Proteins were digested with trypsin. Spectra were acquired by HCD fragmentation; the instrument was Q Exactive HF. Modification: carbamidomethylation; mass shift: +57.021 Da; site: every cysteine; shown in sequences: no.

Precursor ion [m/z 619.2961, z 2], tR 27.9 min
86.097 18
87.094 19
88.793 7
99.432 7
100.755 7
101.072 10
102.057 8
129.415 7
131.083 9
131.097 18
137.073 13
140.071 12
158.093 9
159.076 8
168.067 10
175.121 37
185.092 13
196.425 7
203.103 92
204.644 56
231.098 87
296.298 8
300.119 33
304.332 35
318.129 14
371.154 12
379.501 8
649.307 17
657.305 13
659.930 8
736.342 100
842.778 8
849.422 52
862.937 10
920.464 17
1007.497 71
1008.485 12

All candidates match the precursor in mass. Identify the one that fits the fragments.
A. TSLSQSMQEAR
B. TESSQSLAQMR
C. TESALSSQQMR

Selected: C, TESALSSQQMR. Series b and y, matched ions: 1 for A, 5 for B and 8 for C.

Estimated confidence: very strong
Peak identities: Imm-L/I (86.097); Imm-Q (101.072); internal SA-28 (131.083); y1-17 (158.093); internal SA (159.076); y1 (175.121); a2 (203.103); b2 (231.098); b3-18 (300.119); b3 (318.129); b4-18 (371.154); y5 (649.307); y6 (736.342); y7 (849.422); y8 (920.464); y9 (1007.497)